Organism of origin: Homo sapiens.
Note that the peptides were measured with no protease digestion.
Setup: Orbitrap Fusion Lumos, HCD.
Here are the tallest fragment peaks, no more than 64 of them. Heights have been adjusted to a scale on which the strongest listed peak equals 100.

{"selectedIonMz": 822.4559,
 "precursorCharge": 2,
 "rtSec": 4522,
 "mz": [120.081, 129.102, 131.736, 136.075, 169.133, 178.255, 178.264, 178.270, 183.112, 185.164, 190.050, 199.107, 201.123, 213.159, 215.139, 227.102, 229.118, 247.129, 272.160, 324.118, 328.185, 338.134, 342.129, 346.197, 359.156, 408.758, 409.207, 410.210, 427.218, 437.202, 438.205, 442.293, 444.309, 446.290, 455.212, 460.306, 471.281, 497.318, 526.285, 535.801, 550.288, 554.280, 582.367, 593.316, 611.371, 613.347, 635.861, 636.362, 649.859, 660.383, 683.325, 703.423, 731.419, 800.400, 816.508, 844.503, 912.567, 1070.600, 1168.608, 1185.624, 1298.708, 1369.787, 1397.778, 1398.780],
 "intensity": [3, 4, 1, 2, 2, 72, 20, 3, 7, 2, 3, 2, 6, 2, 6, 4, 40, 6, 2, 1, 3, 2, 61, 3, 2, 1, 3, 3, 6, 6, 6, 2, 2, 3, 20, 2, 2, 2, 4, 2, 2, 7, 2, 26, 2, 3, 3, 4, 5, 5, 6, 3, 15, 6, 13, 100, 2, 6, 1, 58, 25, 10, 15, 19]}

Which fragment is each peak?
247.129: y2
346.197: y3
800.400: y7
497.318: b5
660.383: b6
731.419: b7
844.503: b8
471.281: b9++
1070.600: b10
535.801: b10++
1185.624: b11
593.316: b11++
1298.708: b12
649.859: b12++
1397.778: b13
229.118: y2-H2O
328.185: y3-H2O
1168.608: b11-NH3
703.423: a7
816.508: a8
1369.787: a13
185.164: int(LV-CO)
199.107: int(PE-CO)
213.159: int(LV)
227.102: int(PE)
324.118: int(PED-H2O)
342.129: int(PED)
455.212: int(LPED)
554.280: int(PEDLV)
683.325: int(PEDLVE)
136.075: immonium Y
1398.780: b13 iso1

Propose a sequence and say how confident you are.
IGARVYALPEDLVEV
Est. probability: 99%
Alternative assignments: none

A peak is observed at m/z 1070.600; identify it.
The peak at m/z 1070.600 is b10: the first 10 residues (IGARVYALPE), charge 1+.

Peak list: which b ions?
b5, b6, b7, b8, b9, b10, b11, b12 and b13.

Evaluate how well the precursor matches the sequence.
Error +2.6 ppm vs. calculated m/z 822.4538.

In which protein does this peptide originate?
Plastin-2 (LCP1, P13796), residues 593 to 607; number of other genes with the same peptide: 1.